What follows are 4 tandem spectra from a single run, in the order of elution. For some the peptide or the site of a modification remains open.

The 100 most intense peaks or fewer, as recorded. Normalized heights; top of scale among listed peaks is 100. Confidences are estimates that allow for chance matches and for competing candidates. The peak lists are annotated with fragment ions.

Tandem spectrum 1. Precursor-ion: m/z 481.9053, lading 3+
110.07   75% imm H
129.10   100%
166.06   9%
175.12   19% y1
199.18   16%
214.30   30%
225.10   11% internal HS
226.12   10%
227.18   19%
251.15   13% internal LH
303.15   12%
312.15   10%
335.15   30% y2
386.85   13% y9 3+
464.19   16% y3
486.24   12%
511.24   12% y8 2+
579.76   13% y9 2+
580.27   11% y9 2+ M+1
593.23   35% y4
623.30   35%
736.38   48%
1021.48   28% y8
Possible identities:
1. ATLHSVNKEEC(cam)R (very strong, 98%)
Modifications: carbamidomethylation on C11; Monoisotopic mass: 1442.6936 Da; Cleavages seen: 6 of 11; Residues whose order the peaks leave open: A1-L3, S5-K8

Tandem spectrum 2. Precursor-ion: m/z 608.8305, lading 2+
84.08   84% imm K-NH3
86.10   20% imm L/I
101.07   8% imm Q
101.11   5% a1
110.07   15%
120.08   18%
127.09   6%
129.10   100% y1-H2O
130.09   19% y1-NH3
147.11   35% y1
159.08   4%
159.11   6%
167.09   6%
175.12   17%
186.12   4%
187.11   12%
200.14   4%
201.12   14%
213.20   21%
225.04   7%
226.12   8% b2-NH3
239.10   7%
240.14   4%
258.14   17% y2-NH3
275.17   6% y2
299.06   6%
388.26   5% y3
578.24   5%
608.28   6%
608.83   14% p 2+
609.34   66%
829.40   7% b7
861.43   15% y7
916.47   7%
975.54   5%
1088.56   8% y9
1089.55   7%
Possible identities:
1. KNLSQEELQK (strong, 95%)
Modifications: none; Monoisotopic mass: 1215.6459 Da; Cleavages seen: 5 of 9; Residues whose order the peaks leave open: N2-L3, S4-E7

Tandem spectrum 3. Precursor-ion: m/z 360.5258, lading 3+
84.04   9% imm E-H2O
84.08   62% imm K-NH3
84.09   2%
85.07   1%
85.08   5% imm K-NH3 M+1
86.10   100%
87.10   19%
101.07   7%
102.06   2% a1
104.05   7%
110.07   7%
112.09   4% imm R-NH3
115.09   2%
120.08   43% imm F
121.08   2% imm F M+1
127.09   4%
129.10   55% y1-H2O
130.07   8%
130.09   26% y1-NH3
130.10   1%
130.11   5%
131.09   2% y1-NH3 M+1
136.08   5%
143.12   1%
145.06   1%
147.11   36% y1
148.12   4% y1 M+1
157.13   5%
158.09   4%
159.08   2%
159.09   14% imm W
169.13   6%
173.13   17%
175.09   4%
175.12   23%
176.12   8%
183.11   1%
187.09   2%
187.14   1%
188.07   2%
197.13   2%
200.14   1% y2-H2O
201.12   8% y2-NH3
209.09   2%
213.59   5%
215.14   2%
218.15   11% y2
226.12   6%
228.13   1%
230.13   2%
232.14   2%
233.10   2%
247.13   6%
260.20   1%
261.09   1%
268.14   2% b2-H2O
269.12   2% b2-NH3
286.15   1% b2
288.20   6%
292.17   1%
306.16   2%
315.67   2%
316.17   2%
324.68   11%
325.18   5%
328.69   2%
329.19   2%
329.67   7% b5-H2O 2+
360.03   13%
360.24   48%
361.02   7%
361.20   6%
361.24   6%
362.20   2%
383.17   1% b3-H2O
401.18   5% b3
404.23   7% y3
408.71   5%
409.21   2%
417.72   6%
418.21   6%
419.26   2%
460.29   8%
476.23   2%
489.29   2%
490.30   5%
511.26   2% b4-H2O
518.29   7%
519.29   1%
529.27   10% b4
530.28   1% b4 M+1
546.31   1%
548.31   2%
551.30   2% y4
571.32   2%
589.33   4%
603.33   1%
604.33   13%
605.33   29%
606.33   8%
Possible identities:
1. ERDKFWAK (strong, 95%)
Modifications: none; Monoisotopic mass: 1078.5560 Da; Cleavages seen: 6 of 7; Residues whose order the peaks leave open: E1-R2

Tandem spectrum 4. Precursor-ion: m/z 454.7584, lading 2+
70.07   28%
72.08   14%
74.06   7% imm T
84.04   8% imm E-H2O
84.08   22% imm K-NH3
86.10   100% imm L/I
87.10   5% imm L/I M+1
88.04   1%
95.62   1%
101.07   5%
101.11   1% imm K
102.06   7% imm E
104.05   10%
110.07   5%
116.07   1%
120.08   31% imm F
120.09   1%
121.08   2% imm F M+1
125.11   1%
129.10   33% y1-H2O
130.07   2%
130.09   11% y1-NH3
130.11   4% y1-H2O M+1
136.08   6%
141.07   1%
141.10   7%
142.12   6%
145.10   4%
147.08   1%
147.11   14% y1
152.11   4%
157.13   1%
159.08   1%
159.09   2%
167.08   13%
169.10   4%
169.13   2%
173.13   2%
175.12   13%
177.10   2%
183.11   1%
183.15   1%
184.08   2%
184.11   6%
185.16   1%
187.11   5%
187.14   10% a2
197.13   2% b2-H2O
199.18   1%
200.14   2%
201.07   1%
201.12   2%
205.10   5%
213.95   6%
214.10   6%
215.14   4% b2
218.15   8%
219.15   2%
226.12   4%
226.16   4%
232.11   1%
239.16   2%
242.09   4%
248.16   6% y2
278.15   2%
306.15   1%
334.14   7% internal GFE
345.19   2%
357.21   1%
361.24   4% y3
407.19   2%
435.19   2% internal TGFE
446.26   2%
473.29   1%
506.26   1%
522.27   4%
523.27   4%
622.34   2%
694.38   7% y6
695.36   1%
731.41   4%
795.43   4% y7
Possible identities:
1. LTGFEITK (weak, 60%)

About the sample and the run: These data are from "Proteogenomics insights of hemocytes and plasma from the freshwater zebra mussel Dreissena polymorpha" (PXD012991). Species of origin: Dreissena polymorpha. Proteogenomic study of zebra mussel hemolymph combining RNA-seq-derived protein databases with shotgun proteomics to discover immune proteins in hemocytes and plasma. Four hemolymph-derived protein samples were analysed. Digested with trypsin. MS used: Q Exactive.